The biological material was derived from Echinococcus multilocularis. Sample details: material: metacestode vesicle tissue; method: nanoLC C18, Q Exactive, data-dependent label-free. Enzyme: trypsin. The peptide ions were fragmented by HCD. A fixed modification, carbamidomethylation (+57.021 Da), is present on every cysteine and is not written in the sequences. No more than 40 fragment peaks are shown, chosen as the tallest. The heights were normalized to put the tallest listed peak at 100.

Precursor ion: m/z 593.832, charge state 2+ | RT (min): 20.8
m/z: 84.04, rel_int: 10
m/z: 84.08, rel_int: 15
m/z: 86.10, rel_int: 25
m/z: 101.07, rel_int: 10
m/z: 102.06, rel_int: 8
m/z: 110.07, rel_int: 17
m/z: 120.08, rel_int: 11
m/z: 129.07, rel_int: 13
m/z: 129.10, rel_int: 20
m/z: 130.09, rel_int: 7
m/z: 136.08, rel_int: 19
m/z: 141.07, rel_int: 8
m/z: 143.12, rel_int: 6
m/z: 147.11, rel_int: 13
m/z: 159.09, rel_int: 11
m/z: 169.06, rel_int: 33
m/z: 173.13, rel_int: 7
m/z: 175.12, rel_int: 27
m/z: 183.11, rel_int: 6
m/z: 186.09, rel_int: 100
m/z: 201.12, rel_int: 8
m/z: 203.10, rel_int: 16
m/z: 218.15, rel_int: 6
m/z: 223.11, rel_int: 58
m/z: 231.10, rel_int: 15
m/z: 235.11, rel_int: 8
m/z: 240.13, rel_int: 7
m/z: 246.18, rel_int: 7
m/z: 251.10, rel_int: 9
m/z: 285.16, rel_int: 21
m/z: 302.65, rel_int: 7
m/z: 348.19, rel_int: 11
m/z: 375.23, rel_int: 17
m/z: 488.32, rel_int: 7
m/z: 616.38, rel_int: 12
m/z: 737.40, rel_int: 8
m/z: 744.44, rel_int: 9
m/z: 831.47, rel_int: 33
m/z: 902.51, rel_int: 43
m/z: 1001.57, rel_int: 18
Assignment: GQVASQQISIR (prob. 99%)
Modifications: none | Explained intensity: 56% | Bonds covered: 8 of 10 | Source protein: Epidermal growth factor receptor substrate (A0A068Y125) | Location: 356-366 | Species: Echinococcus multilocularis | Precursor neutral mass: 1185.649 Da | Stretches of unproven order: G1-Q2, S9-I10
Ion assignments: 84.04 immonium Q-NH3 | 86.10 immonium L/I | 101.07 immonium Q | 169.06 b2-NH3 | 173.13 int IS-CO | 175.12 y1 | 183.11 int IS-H2O | 186.09 b2 | 201.12 int IS | 285.16 b3 | 375.23 y3 | 488.32 y4 | 616.38 y5 | 744.44 y6 | 831.47 y7 | 902.51 y8 | 1001.57 y9